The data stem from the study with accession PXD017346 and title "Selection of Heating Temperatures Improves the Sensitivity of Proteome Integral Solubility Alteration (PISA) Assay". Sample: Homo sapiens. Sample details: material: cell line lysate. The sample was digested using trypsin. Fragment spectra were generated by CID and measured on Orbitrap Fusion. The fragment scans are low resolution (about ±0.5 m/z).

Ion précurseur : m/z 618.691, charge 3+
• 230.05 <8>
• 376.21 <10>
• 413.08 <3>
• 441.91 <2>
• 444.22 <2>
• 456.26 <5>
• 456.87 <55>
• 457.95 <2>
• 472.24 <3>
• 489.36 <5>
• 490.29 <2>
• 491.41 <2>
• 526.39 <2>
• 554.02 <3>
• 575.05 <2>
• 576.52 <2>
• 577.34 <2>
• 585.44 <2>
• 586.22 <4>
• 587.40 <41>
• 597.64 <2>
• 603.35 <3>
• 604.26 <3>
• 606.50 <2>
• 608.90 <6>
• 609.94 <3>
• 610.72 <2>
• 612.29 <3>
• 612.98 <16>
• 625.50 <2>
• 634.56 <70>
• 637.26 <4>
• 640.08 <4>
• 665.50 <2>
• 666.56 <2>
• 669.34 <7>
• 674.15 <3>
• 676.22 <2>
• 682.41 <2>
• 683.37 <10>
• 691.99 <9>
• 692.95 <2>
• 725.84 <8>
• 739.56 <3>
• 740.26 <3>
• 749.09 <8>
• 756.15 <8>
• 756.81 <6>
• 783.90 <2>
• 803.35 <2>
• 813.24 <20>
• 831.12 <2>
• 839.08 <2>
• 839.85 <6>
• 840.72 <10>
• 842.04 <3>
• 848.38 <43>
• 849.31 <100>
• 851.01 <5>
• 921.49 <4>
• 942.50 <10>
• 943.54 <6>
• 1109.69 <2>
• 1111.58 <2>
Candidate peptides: not identified